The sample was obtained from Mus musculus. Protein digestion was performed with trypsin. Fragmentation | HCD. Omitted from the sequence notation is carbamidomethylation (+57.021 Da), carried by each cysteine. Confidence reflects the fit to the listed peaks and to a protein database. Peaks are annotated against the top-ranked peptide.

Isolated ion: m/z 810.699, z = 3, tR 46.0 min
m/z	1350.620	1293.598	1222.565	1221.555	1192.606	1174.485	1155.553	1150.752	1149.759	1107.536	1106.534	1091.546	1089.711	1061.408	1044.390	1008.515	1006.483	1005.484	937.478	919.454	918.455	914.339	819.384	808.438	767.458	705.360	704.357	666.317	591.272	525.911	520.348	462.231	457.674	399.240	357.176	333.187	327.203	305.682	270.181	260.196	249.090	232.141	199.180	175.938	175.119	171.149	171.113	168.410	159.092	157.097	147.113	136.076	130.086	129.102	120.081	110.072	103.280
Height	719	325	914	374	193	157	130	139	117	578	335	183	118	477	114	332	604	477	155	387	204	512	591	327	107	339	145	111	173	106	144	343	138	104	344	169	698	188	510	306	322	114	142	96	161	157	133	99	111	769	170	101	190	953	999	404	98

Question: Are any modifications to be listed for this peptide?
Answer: Reportable modification: yes; oxidation on M12.

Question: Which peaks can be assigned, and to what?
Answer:
110.072: immonium H
120.081: immonium F
129.102: y1-H2O+
130.086: y1-NH3+
147.113: y1+
260.196: y2+
457.674: b8++
520.348: y4+
808.438: y6+
914.339: b8+
937.478: y7+
1008.515: y8+
1044.390: b9-NH3+
1061.408: b9+
1155.553: y9+
1174.485: b10+
1192.606: y10-CH4SO+

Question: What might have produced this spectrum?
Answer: {"GFHDNNNDFLTM(+15.99)AECQFIIK": "high"}

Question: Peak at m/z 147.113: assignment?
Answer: m/z 147.113: y1+, the last residue (K), charge 1+.